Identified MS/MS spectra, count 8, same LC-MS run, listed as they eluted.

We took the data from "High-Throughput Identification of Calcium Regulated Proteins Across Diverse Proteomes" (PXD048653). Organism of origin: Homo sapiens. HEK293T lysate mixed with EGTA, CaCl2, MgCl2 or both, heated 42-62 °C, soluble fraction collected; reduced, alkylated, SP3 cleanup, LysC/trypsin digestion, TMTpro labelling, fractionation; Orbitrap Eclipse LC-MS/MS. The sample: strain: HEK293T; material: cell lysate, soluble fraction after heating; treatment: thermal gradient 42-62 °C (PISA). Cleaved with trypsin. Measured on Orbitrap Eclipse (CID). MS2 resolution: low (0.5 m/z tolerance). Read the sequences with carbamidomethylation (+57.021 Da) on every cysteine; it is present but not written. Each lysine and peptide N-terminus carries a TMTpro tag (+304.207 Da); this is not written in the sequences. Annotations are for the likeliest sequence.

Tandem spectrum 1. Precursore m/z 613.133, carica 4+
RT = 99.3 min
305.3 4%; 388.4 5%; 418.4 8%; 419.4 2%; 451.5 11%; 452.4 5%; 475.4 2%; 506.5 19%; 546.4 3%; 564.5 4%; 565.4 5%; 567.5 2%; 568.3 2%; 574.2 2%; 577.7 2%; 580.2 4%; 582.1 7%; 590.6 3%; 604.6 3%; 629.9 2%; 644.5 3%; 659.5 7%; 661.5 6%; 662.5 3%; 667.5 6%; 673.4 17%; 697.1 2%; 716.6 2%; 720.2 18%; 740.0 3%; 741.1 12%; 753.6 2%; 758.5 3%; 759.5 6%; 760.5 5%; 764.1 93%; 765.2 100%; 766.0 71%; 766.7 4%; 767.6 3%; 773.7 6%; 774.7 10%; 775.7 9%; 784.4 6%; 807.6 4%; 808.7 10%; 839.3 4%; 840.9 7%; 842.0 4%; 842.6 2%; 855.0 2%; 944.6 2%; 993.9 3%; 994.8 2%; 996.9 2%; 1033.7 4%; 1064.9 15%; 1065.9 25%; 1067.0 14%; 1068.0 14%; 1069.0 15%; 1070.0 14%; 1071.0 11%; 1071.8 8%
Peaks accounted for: 451.5 -> y1 +K; 506.5 -> y6²⁺; 644.5 -> y8²⁺ +FE; 475.4 -> b2 +GL; 546.4 -> b3 +A; 720.2 -> b8²⁺
Best match: GLAAIKFEGAIYRK
Posterior probability: 90%
Elemental formula: C96[13C]21H192N22[15N]6O27
Calculated mass: 2448.5038 Da
Precursor neutral mass: 2448.503 Da

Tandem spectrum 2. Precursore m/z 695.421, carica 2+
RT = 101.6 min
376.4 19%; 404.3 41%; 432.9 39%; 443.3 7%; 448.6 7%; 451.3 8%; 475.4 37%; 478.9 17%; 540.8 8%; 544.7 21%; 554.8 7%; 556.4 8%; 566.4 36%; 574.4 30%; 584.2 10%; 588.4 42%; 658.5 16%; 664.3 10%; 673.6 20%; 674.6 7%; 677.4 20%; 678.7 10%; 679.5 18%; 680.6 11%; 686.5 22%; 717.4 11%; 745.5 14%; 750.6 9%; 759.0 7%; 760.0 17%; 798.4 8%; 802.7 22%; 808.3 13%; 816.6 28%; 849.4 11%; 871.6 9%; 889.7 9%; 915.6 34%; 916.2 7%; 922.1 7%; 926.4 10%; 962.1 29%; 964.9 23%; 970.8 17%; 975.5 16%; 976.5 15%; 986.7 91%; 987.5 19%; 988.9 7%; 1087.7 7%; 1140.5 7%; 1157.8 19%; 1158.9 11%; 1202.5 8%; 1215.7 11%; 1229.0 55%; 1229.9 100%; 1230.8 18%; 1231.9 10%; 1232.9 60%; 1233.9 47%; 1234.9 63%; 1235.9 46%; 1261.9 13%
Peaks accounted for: 588.4 -> y6; 717.4 -> y7 +E; 816.6 -> y8 +V; 915.6 -> y9 +V; 986.7 -> y10 +A; 404.3 -> b1 +V; 475.4 -> b2 +A; 574.4 -> b3 +V; 673.6 -> b4 +V; 802.7 -> b5 +E; 889.7 -> b6 +S; 988.9 -> b7 +V; 1215.7 -> b10 +IGG; 556.4 -> b3-H2O; 871.6 -> b6-H2O; 970.8 -> b7-H2O; 376.4 -> a1; 686.5 -> p-H2O²⁺; 674.6 -> b4 M+1
Best match: VAVVESVIGGR
Posterior probability: 99%
Elemental formula: C55[13C]7H109N15[15N]2O18
Calculated mass: 1388.8312 Da
Precursor neutral mass: 1388.827 Da

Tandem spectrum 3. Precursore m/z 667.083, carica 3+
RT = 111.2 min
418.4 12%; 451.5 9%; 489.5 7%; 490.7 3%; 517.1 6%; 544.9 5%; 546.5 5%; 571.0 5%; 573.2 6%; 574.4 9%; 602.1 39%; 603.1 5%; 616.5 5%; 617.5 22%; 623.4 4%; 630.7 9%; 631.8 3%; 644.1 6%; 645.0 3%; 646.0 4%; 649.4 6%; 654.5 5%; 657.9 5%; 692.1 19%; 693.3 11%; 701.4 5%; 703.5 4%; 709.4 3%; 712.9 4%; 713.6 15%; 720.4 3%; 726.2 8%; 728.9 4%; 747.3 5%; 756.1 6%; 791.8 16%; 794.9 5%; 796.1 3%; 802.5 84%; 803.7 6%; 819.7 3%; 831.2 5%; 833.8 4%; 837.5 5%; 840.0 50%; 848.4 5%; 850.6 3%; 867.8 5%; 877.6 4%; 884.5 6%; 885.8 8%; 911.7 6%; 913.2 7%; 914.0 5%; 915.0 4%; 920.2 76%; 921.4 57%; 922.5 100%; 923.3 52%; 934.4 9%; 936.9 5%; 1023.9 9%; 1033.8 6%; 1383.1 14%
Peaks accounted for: 867.8 -> y4; 1023.9 -> y6 +GV; 1383.1 -> y9 +PYV; 692.1 -> y9²⁺; 756.1 -> y10²⁺ +Q; 791.8 -> y11²⁺ +A; 418.4 -> b1 +L; 489.5 -> b2 +A; 617.5 -> b3 +Q; 877.6 -> b5 +PY; 1033.8 -> b7 +VG; 913.2 -> b11²⁺; 490.7 -> b2 M+1
Best match: LAQPYVGVFLKR
Posterior probability: 90%
Elemental formula: C83[13C]14H157N19[15N]4O21
Calculated mass: 1998.2275 Da
Precursor neutral mass: 1998.227 Da

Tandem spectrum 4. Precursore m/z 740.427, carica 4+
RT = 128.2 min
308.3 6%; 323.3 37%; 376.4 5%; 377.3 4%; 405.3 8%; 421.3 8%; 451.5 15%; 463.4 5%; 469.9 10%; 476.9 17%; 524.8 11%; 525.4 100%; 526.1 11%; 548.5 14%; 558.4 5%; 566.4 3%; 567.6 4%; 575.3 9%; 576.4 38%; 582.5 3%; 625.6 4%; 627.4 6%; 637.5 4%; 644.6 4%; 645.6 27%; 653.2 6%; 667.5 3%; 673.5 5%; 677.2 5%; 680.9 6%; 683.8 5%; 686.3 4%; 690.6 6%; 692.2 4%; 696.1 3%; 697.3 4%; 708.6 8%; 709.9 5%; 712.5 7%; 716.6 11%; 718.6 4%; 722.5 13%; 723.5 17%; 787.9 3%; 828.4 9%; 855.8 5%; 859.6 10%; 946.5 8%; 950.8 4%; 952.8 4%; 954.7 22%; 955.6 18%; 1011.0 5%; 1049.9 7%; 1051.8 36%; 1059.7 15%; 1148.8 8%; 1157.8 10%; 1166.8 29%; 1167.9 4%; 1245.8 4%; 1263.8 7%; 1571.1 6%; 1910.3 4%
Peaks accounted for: 451.5 -> y1 +K; 548.5 -> y2 +P; 645.6 -> y3 +P; 323.3 -> y3²⁺; 855.8 -> y5 +PL; 952.8 -> y6 +P; 476.9 -> y6²⁺; 1049.9 -> y7 +P; 525.4 -> y7²⁺; 828.4 -> y13²⁺; 954.7 -> y16²⁺ +PGV; 1059.7 -> y18²⁺ +PL; 376.4 -> b1 +A; 463.4 -> b2 +S; 576.4 -> b3 +L; 673.5 -> b4 +P; 421.3 -> b6²⁺ +AP; 469.9 -> b7²⁺ +P; 1051.8 -> b8 +L; 1148.8 -> b9 +P; 1910.3 -> b17; 1157.8 -> b21²⁺; 558.4 -> b3-H2O; 1245.8 -> b23-H2O²⁺; 716.6 -> a5
Best match: ASLPAPPLPGVNSSSETPPPLPPK
Posterior probability: 99%
Elemental formula: C123[13C]14H222N28[15N]4O39
Calculated mass: 2957.6723 Da
Precursor neutral mass: 2957.679 Da

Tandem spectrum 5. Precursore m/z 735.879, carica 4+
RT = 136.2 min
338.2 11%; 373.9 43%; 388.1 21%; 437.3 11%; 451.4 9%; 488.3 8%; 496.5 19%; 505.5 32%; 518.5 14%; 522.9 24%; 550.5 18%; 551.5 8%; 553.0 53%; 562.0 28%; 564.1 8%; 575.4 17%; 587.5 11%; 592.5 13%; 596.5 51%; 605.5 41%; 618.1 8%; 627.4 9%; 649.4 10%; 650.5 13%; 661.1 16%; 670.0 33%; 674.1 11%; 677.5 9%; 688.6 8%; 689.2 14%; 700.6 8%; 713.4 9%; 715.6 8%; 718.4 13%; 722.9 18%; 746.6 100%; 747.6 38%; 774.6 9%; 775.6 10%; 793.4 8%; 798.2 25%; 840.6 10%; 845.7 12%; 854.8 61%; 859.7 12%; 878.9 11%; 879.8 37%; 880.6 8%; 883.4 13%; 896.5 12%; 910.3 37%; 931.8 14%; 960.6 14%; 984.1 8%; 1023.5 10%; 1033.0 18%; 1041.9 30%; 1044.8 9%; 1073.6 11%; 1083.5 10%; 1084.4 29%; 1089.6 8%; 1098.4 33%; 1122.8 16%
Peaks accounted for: 338.2 -> y2 +YR; 437.3 -> y3 +V; 550.5 -> y4 +I; 649.4 -> y5 +V; 746.6 -> y6 +P; 373.9 -> y6²⁺; 859.7 -> y7 +I; 674.1 -> y12²⁺; 910.3 -> y16²⁺; 518.5 -> b3 +AAA; 605.5 -> b4 +S; 1122.8 -> b9; 798.2 -> b13²⁺; 854.8 -> b14²⁺ +L; 883.4 -> b15²⁺ +G; 984.1 -> b17²⁺ +DS; 1041.9 -> b18²⁺ +D; 1098.4 -> b19²⁺ +I; 587.5 -> b4-H2O; 775.6 -> b6-H2O; 845.7 -> b14-H2O²⁺; 931.8 -> b16-H2O²⁺; 551.5 -> y4 M+1; 747.6 -> y6 M+1
Best match: AAASMGDTLSEQQLGDSDIPVIVYR
Posterior probability: 90%
Elemental formula: C120[13C]7H207N31[15N]2O44S
Calculated mass: 2939.4871 Da
Precursor neutral mass: 2939.487 Da

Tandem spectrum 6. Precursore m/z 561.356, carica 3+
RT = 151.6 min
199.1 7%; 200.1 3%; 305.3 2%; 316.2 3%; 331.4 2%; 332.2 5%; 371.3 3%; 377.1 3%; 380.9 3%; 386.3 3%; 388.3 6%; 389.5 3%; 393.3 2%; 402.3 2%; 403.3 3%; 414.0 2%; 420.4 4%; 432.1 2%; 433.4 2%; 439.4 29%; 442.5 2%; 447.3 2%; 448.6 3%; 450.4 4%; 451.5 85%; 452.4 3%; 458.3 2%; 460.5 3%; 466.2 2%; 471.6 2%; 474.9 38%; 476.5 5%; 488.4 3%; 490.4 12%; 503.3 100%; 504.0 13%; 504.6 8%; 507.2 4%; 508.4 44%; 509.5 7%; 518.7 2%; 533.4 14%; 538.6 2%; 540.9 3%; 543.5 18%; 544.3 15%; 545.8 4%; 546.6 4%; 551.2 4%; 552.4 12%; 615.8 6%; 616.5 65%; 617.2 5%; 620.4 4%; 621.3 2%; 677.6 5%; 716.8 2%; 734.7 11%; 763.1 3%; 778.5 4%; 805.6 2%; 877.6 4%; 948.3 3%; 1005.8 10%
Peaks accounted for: 451.5 -> y1 +K; 677.6 -> y3 +IL; 734.7 -> y4 +G; 805.6 -> y5 +A; 488.4 -> y7²⁺ +AV; 620.4 -> b3 +MAI; 778.5 -> b5 +SA; 877.6 -> b6 +V; 439.4 -> b6²⁺; 474.9 -> b7²⁺ +A; 1005.8 -> b8 +G; 503.3 -> b8²⁺; 616.5 -> b10²⁺ +IL; 490.4 -> b2-NH3; 452.4 -> y1 M+1; 621.3 -> b3 M+1
Best match: MAISAVAGILK
Posterior probability: 99%
Elemental formula: C64[13C]14H138N14[15N]4O19S
Calculated mass: 1681.0457 Da
Precursor neutral mass: 1681.046 Da

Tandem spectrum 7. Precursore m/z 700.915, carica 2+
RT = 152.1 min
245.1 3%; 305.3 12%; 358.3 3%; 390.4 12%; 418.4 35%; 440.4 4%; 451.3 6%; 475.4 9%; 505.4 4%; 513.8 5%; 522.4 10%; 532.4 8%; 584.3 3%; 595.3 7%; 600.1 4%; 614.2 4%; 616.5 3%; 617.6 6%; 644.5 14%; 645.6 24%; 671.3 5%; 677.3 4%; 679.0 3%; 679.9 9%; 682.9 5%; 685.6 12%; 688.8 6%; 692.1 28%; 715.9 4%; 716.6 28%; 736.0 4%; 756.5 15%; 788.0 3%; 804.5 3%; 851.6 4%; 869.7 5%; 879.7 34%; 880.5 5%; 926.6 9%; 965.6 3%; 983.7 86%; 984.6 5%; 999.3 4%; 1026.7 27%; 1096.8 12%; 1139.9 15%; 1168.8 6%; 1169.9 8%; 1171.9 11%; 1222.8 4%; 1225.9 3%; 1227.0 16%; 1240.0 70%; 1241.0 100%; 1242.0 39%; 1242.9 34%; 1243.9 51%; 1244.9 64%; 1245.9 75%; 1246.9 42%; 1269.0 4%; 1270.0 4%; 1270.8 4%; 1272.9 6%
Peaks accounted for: 522.4 -> y4; 685.6 -> y5 +Y; 756.5 -> y6 +A; 869.7 -> y7 +I; 926.6 -> y8 +G; 983.7 -> y9 +G; 418.4 -> b1 +L; 475.4 -> b2 +G; 532.4 -> b3 +G; 645.6 -> b4 +I; 716.6 -> b5 +A; 879.7 -> b6 +Y; 1026.7 -> b7 +F; 1139.9 -> b8 +L; 1227.0 -> b9 +S; 358.3 -> y3-NH3; 505.4 -> y4-NH3; 965.6 -> y9-H2O; 390.4 -> a1; 617.6 -> a4; 692.1 -> p-H2O²⁺; 880.5 -> b6 M+1; 984.6 -> y9 M+1
Best match: LGGIAYFLSR
Posterior probability: 99%
Elemental formula: C60[13C]7H106N14[15N]2O16
Calculated mass: 1399.8148 Da
Precursor neutral mass: 1399.815 Da

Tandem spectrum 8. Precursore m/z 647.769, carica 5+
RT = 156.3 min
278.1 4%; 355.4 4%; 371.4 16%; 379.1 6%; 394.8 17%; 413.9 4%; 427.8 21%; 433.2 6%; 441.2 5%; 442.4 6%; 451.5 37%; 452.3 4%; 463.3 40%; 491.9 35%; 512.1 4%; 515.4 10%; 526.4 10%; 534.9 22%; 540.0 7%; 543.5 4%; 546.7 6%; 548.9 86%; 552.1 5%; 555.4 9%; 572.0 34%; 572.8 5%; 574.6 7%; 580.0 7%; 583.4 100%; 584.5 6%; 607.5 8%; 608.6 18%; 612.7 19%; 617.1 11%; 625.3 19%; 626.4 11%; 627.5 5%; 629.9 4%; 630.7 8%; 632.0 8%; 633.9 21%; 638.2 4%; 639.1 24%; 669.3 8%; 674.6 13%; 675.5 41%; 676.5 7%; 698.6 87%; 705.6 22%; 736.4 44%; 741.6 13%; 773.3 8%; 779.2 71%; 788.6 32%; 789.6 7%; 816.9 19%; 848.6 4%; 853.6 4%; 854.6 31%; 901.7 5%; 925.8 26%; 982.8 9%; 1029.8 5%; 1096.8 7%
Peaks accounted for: 451.5 -> y1 +K; 705.6 -> y9²⁺; 698.6 -> y16³⁺; 736.4 -> y17³⁺ +L; 779.2 -> y18³⁺ +Q; 816.9 -> y19³⁺ +L; 854.6 -> y20³⁺ +I; 433.2 -> b1 +Q; 675.5 -> b3 +LE; 788.6 -> b4 +I; 394.8 -> b4²⁺; 901.7 -> b5 +L; 1029.8 -> b6 +Q; 515.4 -> b6²⁺; 572.0 -> b7²⁺ +L; 1096.8 -> y6-H2O; 608.6 -> y7²⁺ or y13³⁺; 452.3 -> y1 M+1; 789.6 -> b4 M+1
Best match: QLEILQLAQAQGLDPPTHHFELK
Posterior probability: 99%
Elemental formula: C135[13C]14H238N34[15N]4O41
Calculated mass: 3233.8058 Da
Precursor neutral mass: 3233.809 Da